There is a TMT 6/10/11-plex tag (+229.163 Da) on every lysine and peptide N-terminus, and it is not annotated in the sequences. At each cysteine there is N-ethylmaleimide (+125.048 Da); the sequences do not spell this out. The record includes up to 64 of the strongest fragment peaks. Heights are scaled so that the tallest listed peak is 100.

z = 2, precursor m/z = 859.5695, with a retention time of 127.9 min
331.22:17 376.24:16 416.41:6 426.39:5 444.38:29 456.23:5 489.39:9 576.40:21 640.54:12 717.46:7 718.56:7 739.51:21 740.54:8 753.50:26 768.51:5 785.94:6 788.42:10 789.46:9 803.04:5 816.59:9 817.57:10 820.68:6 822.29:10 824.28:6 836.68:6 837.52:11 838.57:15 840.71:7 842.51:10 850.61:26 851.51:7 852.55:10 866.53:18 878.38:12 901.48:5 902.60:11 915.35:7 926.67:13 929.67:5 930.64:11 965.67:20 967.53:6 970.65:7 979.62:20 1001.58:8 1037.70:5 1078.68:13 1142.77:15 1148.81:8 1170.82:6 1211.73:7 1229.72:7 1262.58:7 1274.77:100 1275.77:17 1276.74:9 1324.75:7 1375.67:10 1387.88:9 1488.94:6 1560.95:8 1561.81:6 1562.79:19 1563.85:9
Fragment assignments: 376.24 is y1 +K | 489.39 is y2 +I | 576.40 is y3 +S | 739.51 is y4 +Y | 852.55 is y5 +L | 965.67 is y6 +L | 1078.68 is y7 +L | 1274.77 is y9 +PV | 1387.88 is y10 +L | 331.22 is b1 +T | 444.38 is b2 +L | 640.54 is b4 +PV | 753.50 is b5 +L | 866.53 is b6 +L | 979.62 is b7 +L | 1142.77 is b8 +Y | 1229.72 is b9 +S | 426.39 is b2-H2O | 1211.73 is b9-H2O | 1324.75 is b10-H2O | 416.41 is a2 | 838.57 is a6 | 850.61 is parent-H2O++ | 740.54 is y4 isotope | 1275.77 is y9 isotope
Candidate sequences: {"TLPVLLLYSIK": 0.99}
Precursor error: +5.0 ppm
Intensity explained: 59%
Bond coverage: 9 of 10
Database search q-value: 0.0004
Order not shown by the fragments: P3-V4

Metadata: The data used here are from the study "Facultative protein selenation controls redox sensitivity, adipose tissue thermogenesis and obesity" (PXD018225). This one is from Mus musculus. Digestion of the proteins employed trypsin. The spectra come from LTQ Orbitrap Velos, and fragmentation was by CID. Low-resolution MS/MS; allow 0.5 m/z on fragment masses.